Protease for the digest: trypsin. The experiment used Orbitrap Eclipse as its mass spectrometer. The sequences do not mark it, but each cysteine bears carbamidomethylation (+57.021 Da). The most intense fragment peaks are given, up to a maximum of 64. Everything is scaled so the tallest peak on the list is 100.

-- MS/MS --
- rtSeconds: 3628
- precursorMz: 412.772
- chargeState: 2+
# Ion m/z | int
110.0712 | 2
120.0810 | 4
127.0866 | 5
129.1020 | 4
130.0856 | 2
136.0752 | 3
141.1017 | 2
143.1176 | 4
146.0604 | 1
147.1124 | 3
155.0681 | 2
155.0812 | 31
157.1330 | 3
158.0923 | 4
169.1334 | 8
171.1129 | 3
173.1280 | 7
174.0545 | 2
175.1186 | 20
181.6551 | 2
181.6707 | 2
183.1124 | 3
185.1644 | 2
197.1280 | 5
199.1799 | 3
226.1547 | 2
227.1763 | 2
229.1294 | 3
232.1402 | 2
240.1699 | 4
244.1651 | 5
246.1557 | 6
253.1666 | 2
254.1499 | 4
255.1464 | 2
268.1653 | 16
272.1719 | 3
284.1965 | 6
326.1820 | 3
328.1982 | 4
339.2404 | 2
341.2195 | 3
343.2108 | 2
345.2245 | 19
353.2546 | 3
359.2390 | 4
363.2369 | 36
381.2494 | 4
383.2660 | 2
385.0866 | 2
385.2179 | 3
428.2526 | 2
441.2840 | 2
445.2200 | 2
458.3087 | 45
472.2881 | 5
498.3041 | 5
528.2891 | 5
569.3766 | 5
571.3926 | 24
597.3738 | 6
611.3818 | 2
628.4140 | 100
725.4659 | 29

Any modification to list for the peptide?
No, none.

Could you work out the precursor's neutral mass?
Neutral mass = 2 × (m/z − 1.00728) = 823.529 Da.

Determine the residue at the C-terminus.
It is arginine (R).

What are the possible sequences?
VPGIIVAR (very strong)

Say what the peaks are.
int PG-CO (127.0866); int GI-CO (143.1176); int PG (155.0812); y1-NH3 (158.0923); a2 (169.1334); int GI (171.1129); y1 (175.1186); b2 (197.1280); int II-CO (199.1799); a3 (226.1547); int II (227.1763); y2-NH3 (229.1294); y2 (246.1557); b3 (254.1499); int PGI (268.1653); int GII (284.1965); y3-NH3 (328.1982); y3 (345.2245); y7^2+ (363.2369); int PGII (381.2494); int GIIV (383.2660); y4-NH3 (441.2840); y4 (458.3087); y5 (571.3926); y6-NH3 (611.3818); y6 (628.4140); y7 (725.4659)
Likely also present: LRDLVINAPAR, 3+, precursor 413.25. Ions: y3 (343.2108); b3 (385.2179); b4 (498.3041); y5 (528.2891); b5 (597.3738)